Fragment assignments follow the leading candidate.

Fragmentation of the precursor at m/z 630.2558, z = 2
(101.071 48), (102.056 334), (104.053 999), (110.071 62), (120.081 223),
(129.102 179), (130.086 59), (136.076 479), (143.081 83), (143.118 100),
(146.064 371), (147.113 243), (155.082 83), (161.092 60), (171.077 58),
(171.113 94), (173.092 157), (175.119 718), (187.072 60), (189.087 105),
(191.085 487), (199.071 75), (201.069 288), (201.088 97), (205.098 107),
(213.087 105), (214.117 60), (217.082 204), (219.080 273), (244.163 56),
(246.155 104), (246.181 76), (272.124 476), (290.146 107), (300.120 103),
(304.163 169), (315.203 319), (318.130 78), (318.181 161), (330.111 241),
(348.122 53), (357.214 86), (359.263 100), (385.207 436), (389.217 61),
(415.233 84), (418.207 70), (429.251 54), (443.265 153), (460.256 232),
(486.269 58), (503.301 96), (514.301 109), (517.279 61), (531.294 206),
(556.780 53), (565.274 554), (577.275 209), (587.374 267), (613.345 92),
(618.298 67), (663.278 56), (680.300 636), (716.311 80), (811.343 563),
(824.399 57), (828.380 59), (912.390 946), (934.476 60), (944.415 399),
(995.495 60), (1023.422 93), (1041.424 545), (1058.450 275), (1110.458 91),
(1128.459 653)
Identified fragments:
175.12	y1
304.16	y2
565.27	y4
680.30	y5
811.34	y6
912.39	y7
1041.42	y8
1128.46	y9
219.08	b2
348.12	b3
663.28	y5-NH3
1023.42	y8-H2O
1110.46	y9-H2O
201.07	b2-H2O
330.11	b3-H2O
191.09	a2
189.09	internal SE-CO
199.07	internal SE-H2O
217.08	internal SE
300.12	internal SET-H2O
318.13	internal SET
102.06	imm. E
104.05	imm. M
120.08	imm. F
Call: MSETMDNFER (confidence 99%)
PTMs: none
Elemental formula: C50H78N14O20S2
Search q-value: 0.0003
Measured neutral mass: 1258.497 Da
Order not fixed by the main ion series: N7-F8

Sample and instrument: Protease used: trypsin. The instrument in this experiment was Q Exactive.